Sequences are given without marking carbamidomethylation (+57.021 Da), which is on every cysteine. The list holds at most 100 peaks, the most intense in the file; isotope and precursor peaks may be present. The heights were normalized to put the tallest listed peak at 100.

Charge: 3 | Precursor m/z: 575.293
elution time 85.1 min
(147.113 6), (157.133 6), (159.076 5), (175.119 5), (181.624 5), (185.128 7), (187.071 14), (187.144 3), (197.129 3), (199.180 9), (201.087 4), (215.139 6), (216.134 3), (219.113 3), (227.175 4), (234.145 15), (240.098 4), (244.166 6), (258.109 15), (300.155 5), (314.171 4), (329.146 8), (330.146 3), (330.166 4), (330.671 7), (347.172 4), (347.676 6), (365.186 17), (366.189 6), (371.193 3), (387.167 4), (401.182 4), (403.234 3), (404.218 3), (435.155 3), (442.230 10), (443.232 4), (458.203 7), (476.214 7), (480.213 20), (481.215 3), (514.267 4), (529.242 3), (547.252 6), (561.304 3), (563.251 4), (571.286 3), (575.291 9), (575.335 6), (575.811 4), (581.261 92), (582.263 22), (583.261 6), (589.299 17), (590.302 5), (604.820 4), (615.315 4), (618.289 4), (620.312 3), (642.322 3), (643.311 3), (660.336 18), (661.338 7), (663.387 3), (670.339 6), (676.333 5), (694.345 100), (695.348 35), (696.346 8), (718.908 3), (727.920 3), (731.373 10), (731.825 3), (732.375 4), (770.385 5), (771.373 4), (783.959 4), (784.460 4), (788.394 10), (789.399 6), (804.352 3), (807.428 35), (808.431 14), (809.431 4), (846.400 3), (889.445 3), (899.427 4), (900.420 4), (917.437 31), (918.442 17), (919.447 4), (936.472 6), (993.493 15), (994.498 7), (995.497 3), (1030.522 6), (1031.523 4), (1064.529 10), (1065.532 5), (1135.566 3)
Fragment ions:
- 147.113: y1 +K
- 234.145: y2 +S
- 365.186: y3 +M
- 480.213: y4 +D
- 581.261: y5 +T
- 694.345: y6 +I
- 347.676: y6²⁺
- 807.428: y7 +I
- 404.218: y7²⁺
- 936.472: y8 +E
- 993.493: y9 +G
- 1064.529: y10 +A
- 1135.566: y11 +A
- 185.128: b2 +LA
- 314.171: b3 +E
- 442.230: b4 +Q
- 589.299: b5 +F
- 660.336: b6 +A
- 731.373: b7 +A
- 788.394: b8 +G
- 917.437: b9 +E
- 1030.522: b10 +I
- 216.134: y2-H2O
- 347.172: y3-H2O
- 563.251: y5-H2O
- 676.333: y6-H2O
- 571.286: b5-H2O
- 642.322: b6-H2O
- 643.311: b6-NH3
- 771.373: b8-NH3
- 899.427: b9-H2O
- 157.133: a2
- 561.304: a5
- 889.445: a9
- 575.291: precursor³⁺
- 159.076: internal-GE-CO
- 187.071: internal-GE
- 187.144: internal-IT-CO
- 197.129: internal-IT-H2O
- 199.180: internal-II-CO
- 201.087: internal-AE
- 215.139: internal-IT
- 219.113: internal-FA
- 227.175: internal-II
- 240.098: internal-EQ-H2O
- 258.109: internal-EQ
- 300.155: internal-GEI
- 329.146: internal-AEQ
- 330.166: internal-ITD
- 371.193: internal-AGEI
- 435.155: internal-TDMS
- 476.214: internal-AEQF
- 330.146: internal-AEQ iso1
- 366.189: y3 iso1
- 443.232: b4 iso1
- 481.215: y4 iso1
- 582.263: y5 iso1
- 590.302: b5 iso1
- 661.338: b6 iso1
- 695.348: y6 iso1
- 696.346: y6 iso2
- 732.375: b7 iso1
- 789.399: b8 iso1
- 808.431: y7 iso1
- 809.431: y7 iso2
- 918.442: b9 iso1
- 919.447: b9 iso2
- 994.498: y9 iso1
- 995.497: y9 iso2
- 1031.523: b10 iso1
- 1065.532: y10 iso1
Match: LAEQFAAGEIITDMSK (confidence 0.99)
Mods: none
Calculated monoisotopic mass: 1722.8498 Da
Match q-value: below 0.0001
Protein match: Serine/threonine-protein kinase VRK1 (Vrk1, A0A8C2M2U9)
Taxon: Cricetulus griseus
Stretches of unproven order: L1-A2

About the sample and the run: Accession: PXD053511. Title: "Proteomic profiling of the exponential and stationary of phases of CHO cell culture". Sample from Cricetulus griseus. Recorded for this sample: strain: CHO-K1GS (non-antibody producing); material: cell pellet; medium: CD FortiCHO with 4 mM L-glutamine; treatment: cycloheximide before harvest; dose: 100 µg/ml for 5 min; time: 96 h (exponential phase). Proteolytic enzyme: trypsin. Instrument: Orbitrap Eclipse; fragmentation: HCD.